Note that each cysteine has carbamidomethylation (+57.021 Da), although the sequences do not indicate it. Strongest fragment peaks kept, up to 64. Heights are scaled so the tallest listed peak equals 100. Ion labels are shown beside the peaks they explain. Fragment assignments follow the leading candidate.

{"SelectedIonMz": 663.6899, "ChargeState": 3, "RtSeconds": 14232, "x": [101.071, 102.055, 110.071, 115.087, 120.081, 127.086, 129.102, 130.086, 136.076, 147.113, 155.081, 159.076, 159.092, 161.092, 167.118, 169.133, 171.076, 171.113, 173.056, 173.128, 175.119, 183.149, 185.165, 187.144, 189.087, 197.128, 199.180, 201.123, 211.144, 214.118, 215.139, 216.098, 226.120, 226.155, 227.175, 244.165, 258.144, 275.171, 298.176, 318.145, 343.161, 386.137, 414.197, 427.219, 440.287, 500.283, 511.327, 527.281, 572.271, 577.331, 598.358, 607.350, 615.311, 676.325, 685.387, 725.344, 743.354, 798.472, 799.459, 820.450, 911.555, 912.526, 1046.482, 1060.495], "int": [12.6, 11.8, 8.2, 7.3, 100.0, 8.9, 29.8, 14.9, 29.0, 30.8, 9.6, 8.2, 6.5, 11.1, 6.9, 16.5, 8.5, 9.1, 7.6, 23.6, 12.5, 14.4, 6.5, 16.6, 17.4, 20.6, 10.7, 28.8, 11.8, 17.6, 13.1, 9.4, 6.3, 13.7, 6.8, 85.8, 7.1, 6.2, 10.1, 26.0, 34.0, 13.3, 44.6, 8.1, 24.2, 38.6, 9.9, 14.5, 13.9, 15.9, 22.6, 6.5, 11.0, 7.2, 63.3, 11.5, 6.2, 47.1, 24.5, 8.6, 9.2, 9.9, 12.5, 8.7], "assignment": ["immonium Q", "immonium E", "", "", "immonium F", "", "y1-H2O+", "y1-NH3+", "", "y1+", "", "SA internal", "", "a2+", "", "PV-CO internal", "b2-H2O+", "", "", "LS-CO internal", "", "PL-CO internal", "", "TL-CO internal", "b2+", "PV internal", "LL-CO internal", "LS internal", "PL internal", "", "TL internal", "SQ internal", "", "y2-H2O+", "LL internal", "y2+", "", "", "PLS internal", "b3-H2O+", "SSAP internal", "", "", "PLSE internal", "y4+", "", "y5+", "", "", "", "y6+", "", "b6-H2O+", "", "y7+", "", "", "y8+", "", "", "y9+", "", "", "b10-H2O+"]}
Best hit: TSFPLSESQTLLSSAPVPK - 0.99
PTMs: none
Theoretical neutral mass: 1988.0466 Da
Mass error: +0.6 ppm
Share of listed intensity explained: 68%
Cleavages seen: 9 of 18
Neutral mass: 1988.048 Da

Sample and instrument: The sample was taken from Homo sapiens. The sample: material: cell line; strain: TYKNUCP. enzyme=trypsin. The spectra were recorded with HCD fragmentation.